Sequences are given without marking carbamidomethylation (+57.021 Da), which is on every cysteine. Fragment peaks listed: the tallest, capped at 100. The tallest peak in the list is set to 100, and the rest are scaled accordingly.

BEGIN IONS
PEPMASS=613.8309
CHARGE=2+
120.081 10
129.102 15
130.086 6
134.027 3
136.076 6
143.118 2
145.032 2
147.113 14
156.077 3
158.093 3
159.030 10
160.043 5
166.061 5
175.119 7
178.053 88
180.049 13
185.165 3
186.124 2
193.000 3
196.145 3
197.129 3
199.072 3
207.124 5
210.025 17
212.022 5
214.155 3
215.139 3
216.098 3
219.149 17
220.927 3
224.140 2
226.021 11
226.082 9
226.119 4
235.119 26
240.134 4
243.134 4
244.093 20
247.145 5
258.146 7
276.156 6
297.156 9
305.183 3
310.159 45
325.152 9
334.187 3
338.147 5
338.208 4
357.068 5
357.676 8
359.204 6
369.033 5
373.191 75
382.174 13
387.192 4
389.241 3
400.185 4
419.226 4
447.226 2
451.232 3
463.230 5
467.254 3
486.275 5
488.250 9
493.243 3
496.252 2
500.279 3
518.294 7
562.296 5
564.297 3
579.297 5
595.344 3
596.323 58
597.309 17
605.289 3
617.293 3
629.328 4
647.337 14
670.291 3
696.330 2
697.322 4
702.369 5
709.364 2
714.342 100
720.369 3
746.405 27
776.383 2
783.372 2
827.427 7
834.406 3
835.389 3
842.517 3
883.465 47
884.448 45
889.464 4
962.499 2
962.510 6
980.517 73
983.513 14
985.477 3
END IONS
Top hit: VFPHVEVGTNK (99%)
Mods: none; Elemental formula: C56H87N15O16; Error: +1.4 ppm; Share of listed intensity explained: 26%; Cleavages seen: 8 of 10; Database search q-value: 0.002; Source protein: ATPase family AAA domain-containing protein 2 (Atad2, Q8CDM1); Observed mass: 1225.647 Da; Stretches of unproven order: G8-N10
Fragment assignments:
* 120.081 = Imm-F
* 129.102 = y1-H2O
* 130.086 = y1-NH3
* 147.113 = y1
* 219.149 = a2
* 240.134 = int VGT-H2O
* 247.145 = b2
* 258.146 = int VGT
* 334.187 = int PHV
* 419.226 = y4
* 463.230 = int PHVE
* 500.279 = y5-H2O
* 518.294 = y5
* 562.296 = int PHVEV
* 564.297 = y10++
* 629.328 = y6-H2O
* 647.337 = y6
* 709.364 = b6
* 746.405 = y7
* 883.465 = y8
* 962.510 = y9-H2O
* 980.517 = y9

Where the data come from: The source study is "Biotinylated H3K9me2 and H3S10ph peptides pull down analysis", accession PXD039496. Sample: Mus musculus. Sample conditions: strain: EGFP-SSC cell line; material: spermatogonial stem cell lysate; treatment: H3S10ph peptide bait; time: 48 h differentiation co-culture; extract: biotin-streptavidin peptide pull-down, on-bead digest. The digesting enzyme was trypsin. The data come from Orbitrap Fusion Lumos. These are deconvoluted peaks, so an ion of higher charge, the precursor included, can appear at its 1+ m/z.